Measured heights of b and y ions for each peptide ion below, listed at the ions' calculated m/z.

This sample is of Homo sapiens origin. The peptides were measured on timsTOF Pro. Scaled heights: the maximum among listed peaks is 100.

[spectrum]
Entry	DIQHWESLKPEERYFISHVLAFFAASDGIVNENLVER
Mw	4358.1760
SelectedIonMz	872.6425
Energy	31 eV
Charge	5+
304.162; 37.8 (y2)
403.230; 100.0 (y3)
486.759; 67.7 (y8^2+)
630.357; 25.2 (y5)
809.358; 37.0 (b6)
873.442; 22.8 (y7)
972.511; 55.9 (y8)
1142.616; 44.9 (y10)
1148.561; 55.1 (b18^2+)

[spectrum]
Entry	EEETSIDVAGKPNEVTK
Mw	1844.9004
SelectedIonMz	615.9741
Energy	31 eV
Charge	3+
248.160; 30.0 (y2)
259.092; 49.3 (b2)
347.229; 25.5 (y3)
388.135; 12.7 (b3)
408.235; 39.0 (y7^2+)
436.745; 30.5 (y8^2+)
472.264; 83.0 (y9^2+)
476.271; 21.0 (y4)
489.183; 19.1 (b4)
521.798; 26.5 (y10^2+)
576.215; 23.1 (b5)
579.312; 69.2 (y11^2+)
590.314; 24.9 (y5)
635.854; 85.2 (y12^2+)
679.370; 100.0 (y13^2+)
687.367; 59.7 (y6)
729.894; 50.9 (y14^2+)
794.415; 39.3 (y15^2+)
804.326; 9.3 (b7)
815.462; 5.8 (y7)
850.405; 16.7 (b16^2+)
858.936; 26.5 (y16^2+)
872.484; 12.2 (y8)
943.521; 37.4 (y9)
1042.589; 15.1 (y10)
1157.616; 3.2 (y11)

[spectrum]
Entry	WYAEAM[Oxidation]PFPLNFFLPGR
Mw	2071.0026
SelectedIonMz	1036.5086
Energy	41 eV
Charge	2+
329.193; 55.4 (y3)
442.277; 13.0 (y4)
550.230; 80.4 (b4)
865.355; 68.5 (b7)
1012.423; 100.0 (b8)
1060.594; 60.9 (y9)

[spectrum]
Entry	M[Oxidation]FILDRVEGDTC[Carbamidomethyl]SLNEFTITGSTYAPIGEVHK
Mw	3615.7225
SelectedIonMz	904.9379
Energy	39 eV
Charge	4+
295.111; 38.0 (b2)
383.240; 62.7 (y3)
390.224; 100.0 (y7^2+)
408.195; 63.4 (b3)
446.241; 54.9 (b7^2+)
512.283; 51.4 (y4)
521.279; 43.7 (b4)
539.273; 85.9 (b9^2+)
557.798; 78.2 (y10^2+)
569.304; 85.9 (y5)
601.314; 23.2 (y11^2+)
629.825; 26.8 (y12^2+)
636.306; 33.1 (b5)
647.311; 38.7 (b11^2+)
680.349; 51.4 (y13^2+)
682.388; 78.2 (y6)
736.891; 14.8 (y14^2+)
770.842; 52.8 (b13^2+)
779.441; 66.9 (y7)
787.415; 54.9 (y15^2+)
792.407; 50.7 (b6)
850.478; 66.2 (y8)
948.927; 74.7 (b16^2+)
982.492; 47.2 (y18^2+)
1013.541; 59.1 (y9)
1020.518; 48.6 (b8)
1072.985; 59.1 (b18^2+)
1077.540; 39.4 (b9)
1082.550; 59.1 (y20^2+)
1162.565; 85.2 (y21^2+)
1201.621; 14.1 (y11)
1208.562; 8.5 (b21^2+)
1258.643; 14.1 (y12)
1293.614; 67.6 (b11)
1359.690; 37.3 (y13)